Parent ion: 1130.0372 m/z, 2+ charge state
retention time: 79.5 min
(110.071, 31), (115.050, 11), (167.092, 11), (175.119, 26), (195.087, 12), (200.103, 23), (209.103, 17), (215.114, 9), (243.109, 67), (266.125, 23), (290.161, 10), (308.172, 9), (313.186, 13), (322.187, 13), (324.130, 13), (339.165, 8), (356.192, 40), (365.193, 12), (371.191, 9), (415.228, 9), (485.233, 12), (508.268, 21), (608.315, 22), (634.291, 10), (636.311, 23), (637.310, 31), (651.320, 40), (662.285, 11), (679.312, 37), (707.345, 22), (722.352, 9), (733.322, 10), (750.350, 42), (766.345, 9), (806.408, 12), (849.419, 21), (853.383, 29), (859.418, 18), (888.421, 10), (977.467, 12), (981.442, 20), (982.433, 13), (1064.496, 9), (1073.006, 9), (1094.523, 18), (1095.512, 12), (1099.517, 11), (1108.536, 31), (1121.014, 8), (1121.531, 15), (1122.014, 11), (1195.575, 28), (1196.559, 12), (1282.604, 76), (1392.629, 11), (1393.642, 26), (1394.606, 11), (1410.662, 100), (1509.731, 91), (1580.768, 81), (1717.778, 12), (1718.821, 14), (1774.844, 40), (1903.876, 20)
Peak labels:
175.119 y1 +R
322.187 y2 +F
508.268 y3 +W
637.310 y4 +E
766.345 y5 +E
853.383 y6 +S
981.442 y7 +Q
1094.523 y8 +L
1195.575 y9 +T
1282.604 y10 +S
1410.662 y11 +Q
1509.731 y12 +V
1580.768 y13 +A
859.418 y14^2 +H
1774.844 y15 +G
1903.876 y16 +E
115.050 b1 +(carb)-A
243.109 b2 +Q
356.192 b3 +L
485.233 b4 +E
679.312 b6 +GH
750.350 b7 +A
849.419 b8 +V
977.467 b9 +Q
1393.642 y11-NH3
339.165 b3-NH3
662.285 b6-NH3
733.322 b7-NH3
215.114 a2
651.320 a6
722.352 a7
1121.531 parent-NH3^2
167.092 internal GH-CO
195.087 internal GH
209.103 internal HA
266.125 internal GHA
308.172 internal HAV
324.130 internal EGH
365.193 internal GHAV
371.191 internal QLE
110.071 H immonium
Best hit: (carb)-AQLEGHAVQSTLQSEEWFR [0.90]
Mods: carbamylation on the N-terminus; Formula: C98H147N29O33; Mass error: -5.2 ppm; Intensity explained: 78%; Bonds covered: 18 of 18; From protein: Neurofilament heavy polypeptide (NEFH, P12036); Protein positions: 276-294

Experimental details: This one is from Homo sapiens. Protease used: trypsin. Fragmentation by HCD.